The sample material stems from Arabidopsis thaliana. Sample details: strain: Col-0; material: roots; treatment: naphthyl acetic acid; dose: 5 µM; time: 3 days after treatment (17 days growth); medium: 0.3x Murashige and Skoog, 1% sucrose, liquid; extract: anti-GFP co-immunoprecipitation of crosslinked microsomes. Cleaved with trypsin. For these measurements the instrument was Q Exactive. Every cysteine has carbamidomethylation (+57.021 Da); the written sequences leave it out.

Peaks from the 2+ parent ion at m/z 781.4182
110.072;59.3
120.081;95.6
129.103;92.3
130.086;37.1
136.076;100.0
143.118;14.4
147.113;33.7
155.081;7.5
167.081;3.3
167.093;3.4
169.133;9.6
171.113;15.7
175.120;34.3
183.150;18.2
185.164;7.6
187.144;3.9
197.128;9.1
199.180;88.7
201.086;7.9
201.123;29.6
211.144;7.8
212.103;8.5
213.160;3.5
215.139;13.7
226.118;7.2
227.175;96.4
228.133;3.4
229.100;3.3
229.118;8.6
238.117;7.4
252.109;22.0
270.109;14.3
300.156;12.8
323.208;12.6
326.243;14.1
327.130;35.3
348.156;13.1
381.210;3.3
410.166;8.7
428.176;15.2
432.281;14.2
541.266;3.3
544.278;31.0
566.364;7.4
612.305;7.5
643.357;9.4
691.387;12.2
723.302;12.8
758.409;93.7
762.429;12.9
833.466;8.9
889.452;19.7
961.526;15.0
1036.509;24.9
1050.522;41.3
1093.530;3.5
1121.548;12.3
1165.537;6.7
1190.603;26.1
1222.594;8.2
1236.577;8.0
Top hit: LLVAEFMPNDTLAK 99%
Molecular formula: C71H116N16O21S; Calculated mass: 1560.8222 Da; Precursor error: -0.2 ppm; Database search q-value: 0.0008; Precursor neutral mass: 1560.822 Da; Residues whose order the peaks leave open: A4-E5, P8-D10, T11-A13
Assigned peaks:
ion	m/z
immonium F	120.081
y1-H2O	129.103
y1-NH3	130.086
int(VA-CO)	143.118
y1	147.113
int(VA)	171.113
int(LV-CO)	185.164
int(TL-CO)	187.144
int(TL-H2O)	197.128
a2	199.180
int(AE)	201.086
y2-NH3	201.123
int(PN)	212.103
int(LV)	213.160
int(TL)	215.139
b2	227.175
int(MP)	229.100
int(VAE)	300.156
b3	326.243
int(PND)	327.130
int(AEF)	348.156
int(PNDT)	428.176
y4	432.281
y7	758.409
y8	889.452
y9	1036.509
y11	1236.577